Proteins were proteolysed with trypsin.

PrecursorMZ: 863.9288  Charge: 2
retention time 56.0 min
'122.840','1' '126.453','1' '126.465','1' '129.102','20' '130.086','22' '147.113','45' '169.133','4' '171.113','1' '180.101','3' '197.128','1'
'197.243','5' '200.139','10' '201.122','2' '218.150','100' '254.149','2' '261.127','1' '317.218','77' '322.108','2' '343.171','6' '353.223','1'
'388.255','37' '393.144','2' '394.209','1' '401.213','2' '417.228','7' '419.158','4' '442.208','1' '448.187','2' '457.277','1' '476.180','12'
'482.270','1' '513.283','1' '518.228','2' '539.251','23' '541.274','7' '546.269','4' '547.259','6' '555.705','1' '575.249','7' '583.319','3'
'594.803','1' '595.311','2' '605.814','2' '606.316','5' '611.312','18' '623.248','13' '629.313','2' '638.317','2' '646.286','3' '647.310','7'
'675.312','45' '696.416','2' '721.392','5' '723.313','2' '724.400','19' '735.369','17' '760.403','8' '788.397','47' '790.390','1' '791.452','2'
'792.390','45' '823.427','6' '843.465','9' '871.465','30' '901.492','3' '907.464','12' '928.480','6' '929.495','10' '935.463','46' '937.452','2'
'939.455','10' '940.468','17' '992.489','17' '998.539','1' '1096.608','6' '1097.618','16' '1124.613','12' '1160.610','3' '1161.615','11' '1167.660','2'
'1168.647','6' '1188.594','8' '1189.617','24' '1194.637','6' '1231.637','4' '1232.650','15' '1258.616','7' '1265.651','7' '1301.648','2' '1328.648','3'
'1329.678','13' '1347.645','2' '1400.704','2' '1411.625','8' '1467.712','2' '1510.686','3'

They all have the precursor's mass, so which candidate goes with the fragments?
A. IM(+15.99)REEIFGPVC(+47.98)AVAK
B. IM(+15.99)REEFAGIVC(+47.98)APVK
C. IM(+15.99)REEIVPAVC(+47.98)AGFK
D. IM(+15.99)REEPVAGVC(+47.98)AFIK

IM(+15.99)REEIFGPVC(+47.98)AVAK, candidate A.

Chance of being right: 90%
Identified fragments:
129.102	y_1-H2O
130.086	y_1-NH3
147.113	y_1
171.113	AV internal
197.128	b_2-CH4SO
200.139	y_2-H2O
201.122	y_2-NH3
218.150	y_2
254.149	GPV internal
261.127	b_2
317.218	y_3
322.108	VC(+47.98)A internal
388.255	y_4
393.144	C(+47.98)AVA internal
417.228	b_3
419.158	PVC(+47.98)A internal
482.270	b_4-CH4SO
518.228	PVC(+47.98)AV internal
539.251	y_5
546.269	b_4
594.803	b_10^2
611.312	b_5-CH4SO
638.317	y_6
647.310	y_12-NH3^2
675.312	b_5
724.400	b_6-CH4SO
735.369	y_7
760.403	a_6
788.397	b_6
792.390	y_8
871.465	b_7-CH4SO
907.464	a_7
935.463	b_7
939.455	y_9
992.489	b_8
1124.613	b_10-CH4SO